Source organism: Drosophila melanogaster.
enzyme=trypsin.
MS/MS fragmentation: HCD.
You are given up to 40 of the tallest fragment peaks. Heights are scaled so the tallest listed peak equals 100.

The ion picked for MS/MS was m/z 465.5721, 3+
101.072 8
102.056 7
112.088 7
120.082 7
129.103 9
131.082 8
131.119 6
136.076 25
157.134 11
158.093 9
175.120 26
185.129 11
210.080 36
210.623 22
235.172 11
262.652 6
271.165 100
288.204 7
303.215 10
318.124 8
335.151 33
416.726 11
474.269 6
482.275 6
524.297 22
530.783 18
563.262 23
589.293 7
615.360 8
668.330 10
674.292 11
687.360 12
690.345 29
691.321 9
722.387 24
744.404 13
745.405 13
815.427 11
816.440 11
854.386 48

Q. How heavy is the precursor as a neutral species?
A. It is 1393.694 Da, since (m/z − 1.00728) × 3 gives that value.

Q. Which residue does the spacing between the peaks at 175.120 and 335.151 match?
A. Between the peaks lies a gap of 160.031, matching cysteine (C) with carbamidomethylation, for which the residue mass is 160.031.

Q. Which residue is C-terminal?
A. The residue is arginine (R).

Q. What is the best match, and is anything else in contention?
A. RRLDYQVEC[Carbamidomethyl]R
P(correct): 0.99

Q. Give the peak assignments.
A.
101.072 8 immonium Q
102.056 7 immonium E
112.088 7 immonium R-NH3
120.082 7 ?
129.103 9 ?
131.082 8 ?
131.119 6 ?
136.076 25 immonium Y
157.134 11 ?
158.093 9 y1-NH3
175.120 26 y1
185.129 11 ?
210.080 36 ?
210.623 22 ?
235.172 11 ?
262.652 6 b4-NH3²⁺
271.165 100 b4²⁺
288.204 7 ?
303.215 10 ?
318.124 8 y2-NH3
335.151 33 y2
416.726 11 b6²⁺
474.269 6 ?
482.275 6 ?
524.297 22 b4-NH3
530.783 18 b8²⁺
563.262 23 y4
589.293 7 ?
615.360 8 ?
668.330 10 ?
674.292 11 y5-NH3
687.360 12 b5-NH3
690.345 29 ?
691.321 9 y5
722.387 24 ?
744.404 13 ?
745.405 13 ?
815.427 11 ?
816.440 11 ?
854.386 48 y6

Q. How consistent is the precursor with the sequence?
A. The expected m/z is 465.5701, making the error +4.3 ppm.

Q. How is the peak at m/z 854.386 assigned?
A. That's y6 at m/z 854.386, in other words the last 6 residues (YQVECR), charge 1+.

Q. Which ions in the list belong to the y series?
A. y1, y2, y4, y5 and y6.